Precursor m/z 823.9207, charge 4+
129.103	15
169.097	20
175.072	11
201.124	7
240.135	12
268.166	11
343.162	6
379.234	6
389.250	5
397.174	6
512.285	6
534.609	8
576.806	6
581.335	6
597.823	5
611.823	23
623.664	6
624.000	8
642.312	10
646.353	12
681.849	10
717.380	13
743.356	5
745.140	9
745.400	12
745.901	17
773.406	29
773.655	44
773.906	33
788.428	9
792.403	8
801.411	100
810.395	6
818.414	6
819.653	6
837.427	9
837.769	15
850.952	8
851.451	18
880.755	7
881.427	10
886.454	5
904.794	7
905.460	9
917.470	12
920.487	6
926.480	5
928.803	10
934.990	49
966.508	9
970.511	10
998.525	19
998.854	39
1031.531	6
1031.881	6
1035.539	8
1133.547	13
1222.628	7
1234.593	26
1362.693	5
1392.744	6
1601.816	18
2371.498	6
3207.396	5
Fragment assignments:
mz,ion
169.097,int(AP)
175.072,a(2)
240.135,int(APA)
268.166,int(PAV)
379.234,int(PPLA)
389.250,y(3)
397.174,b(4)
534.609,y(15)^3
623.664,y(18)^3
624.000,y(18)^3 M+1
642.312,int(PSKEEA)
646.353,y(5)
681.849,y(12)^2
717.380,y(6)
773.406,y(30)^4
773.655,y(30)^4 M+1
773.906,y(30)^4 M+2
788.428,y(7)
792.403,y(15)-H2O^2
801.411,y(15)^2
819.653,precursor-NH3^4
837.427,y(24)^3
850.952,y(16)^2
886.454,y(17)^2
904.794,y(26)^3
917.470,y(8)
926.480,y(18)-NH3^2
934.990,y(18)^2
970.511,y(19)^2
998.525,y(29)^3
998.854,y(29)^3 M+1
1133.547,y(10)
1234.593,y(11)
1362.693,y(12)
1601.816,y(15)
Top hit: DSPPLATTPSKEEAPAVPAAKTSEEAAQETRL [firm, 99%]
Precursor error: +2.0 ppm; Bonds covered: 18 of 31; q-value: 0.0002

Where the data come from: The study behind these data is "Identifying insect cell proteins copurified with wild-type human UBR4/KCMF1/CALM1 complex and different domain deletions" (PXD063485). The sample derives from Trichoplusia ni. Experimental condition: strain: High Five cells; material: purified recombinant human UBR4/KCMF1/CALM1 complex with copurified insect proteins; extract: HisTrap affinity and size-exclusion purification. Proteins were digested with Asp-N. Spectra were recorded on Orbitrap Exploris 480 using HCD fragmentation.